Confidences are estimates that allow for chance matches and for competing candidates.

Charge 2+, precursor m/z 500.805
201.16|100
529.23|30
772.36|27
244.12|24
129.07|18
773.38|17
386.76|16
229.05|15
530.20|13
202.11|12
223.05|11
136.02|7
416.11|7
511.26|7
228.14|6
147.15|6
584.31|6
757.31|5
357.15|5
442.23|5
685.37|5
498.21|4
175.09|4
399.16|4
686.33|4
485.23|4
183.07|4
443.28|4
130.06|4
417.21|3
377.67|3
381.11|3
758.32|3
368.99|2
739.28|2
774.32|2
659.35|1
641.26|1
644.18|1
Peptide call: DISTVKIPK
Certainty: 0.99
Modified residues: none | Theoretical neutral mass: 999.5964 Da | Intensity explained: 66% | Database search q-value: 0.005 | Precursor neutral mass: 999.595 Da | Cleavage: one end was not made by the enzyme | Residues the ladder does not order: D1-I2
Annotation:
201.16|100 [a2]
529.23|30 [unassigned]
772.36|27 [y7]
244.12|24 [y2]
129.07|18 [y1-H2O]
773.38|17 [y7 13C]
386.76|16 [y7^2]
229.05|15 [b2]
530.20|13 [unassigned]
202.11|12 [unassigned]
223.05|11 [unassigned]
136.02|7 [unassigned]
416.11|7 [unassigned]
511.26|7 [unassigned]
228.14|6 [unassigned]
147.15|6 [y1]
584.31|6 [y5]
757.31|5 [b7]
357.15|5 [y3]
442.23|5 [unassigned]
685.37|5 [y6]
498.21|4 [b5-H2O]
175.09|4 [unassigned]
399.16|4 [b4-H2O]
686.33|4 [unassigned]
485.23|4 [y4]
183.07|4 [unassigned]
443.28|4 [unassigned]
130.06|4 [unassigned]
417.21|3 [unassigned]
377.67|3 [unassigned]
381.11|3 [unassigned]
758.32|3 [b7 13C]
368.99|2 [unassigned]
739.28|2 [b7-H2O]
774.32|2 [unassigned]
659.35|1 [unassigned]
641.26|1 [unassigned]
644.18|1 [unassigned]

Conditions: In terms of species, the sample is from Xenopus laevis. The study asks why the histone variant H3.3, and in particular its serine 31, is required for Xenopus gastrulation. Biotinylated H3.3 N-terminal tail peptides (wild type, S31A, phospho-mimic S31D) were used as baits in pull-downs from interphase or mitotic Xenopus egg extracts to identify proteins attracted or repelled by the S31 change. The sample: material: egg extract; extract: biotinylated H3.3 N-terminal tail peptide pull-down, streptavidin beads. Enzymatic digestion was performed using trypsin. For these measurements the instrument was Orbitrap Fusion and fragmentation was done by HCD. MS2 resolution: low (0.5 m/z tolerance).